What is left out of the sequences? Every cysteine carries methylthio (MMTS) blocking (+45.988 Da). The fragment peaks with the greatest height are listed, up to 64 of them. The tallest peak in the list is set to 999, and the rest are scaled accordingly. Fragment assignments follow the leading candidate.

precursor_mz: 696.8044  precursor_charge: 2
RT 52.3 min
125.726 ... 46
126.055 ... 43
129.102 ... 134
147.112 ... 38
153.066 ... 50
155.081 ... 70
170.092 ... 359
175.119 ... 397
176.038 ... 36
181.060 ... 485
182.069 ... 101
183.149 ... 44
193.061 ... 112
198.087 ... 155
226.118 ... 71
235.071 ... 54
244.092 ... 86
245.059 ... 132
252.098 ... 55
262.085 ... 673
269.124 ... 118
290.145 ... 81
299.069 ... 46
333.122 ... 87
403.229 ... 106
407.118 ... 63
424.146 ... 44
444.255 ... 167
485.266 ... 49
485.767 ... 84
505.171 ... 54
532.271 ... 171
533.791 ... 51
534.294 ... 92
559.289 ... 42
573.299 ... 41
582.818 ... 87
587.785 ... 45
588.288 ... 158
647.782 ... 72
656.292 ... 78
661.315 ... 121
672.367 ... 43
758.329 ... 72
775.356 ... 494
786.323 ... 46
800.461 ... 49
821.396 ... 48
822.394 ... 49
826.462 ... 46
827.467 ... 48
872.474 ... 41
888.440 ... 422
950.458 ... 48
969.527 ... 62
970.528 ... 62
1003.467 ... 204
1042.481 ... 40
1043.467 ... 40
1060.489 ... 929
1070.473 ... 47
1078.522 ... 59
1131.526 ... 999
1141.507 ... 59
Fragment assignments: 175.12 = y(1), 290.15 = y(2), 403.23 = y(3), 532.27 = y(4), 661.32 = y(5), 775.36 = y(6), 888.44 = y(7), 1003.47 = y(8), 1060.49 = y(9), 1131.53 = y(10), 262.09 = b(2), 333.12 = b(3), 505.17 = b(5), 758.33 = y(6)-NH3, 1042.48 = y(9)-H2O, 1043.47 = y(9)-NH3, 198.09 = b(2)-CH4SO, 245.06 = b(2)-NH3, 269.12 = b(3)-CH4SO, 244.09 = internal NE
Interpretation: NM(ox)AGDINEELDR, 99%
Modifications: oxidation on M2
Molecular formula: C54H89N17O24S
Precursor error: -3.2 ppm
Intensity explained: 60%
Cleavages seen: 10 of 11
Observed mass: 1391.594 Da

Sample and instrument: Taxon: Marchantia polymorpha. Protein digestion was performed with trypsin. For these measurements the instrument was Orbitrap Exploris 480 and fragmentation was done by HCD.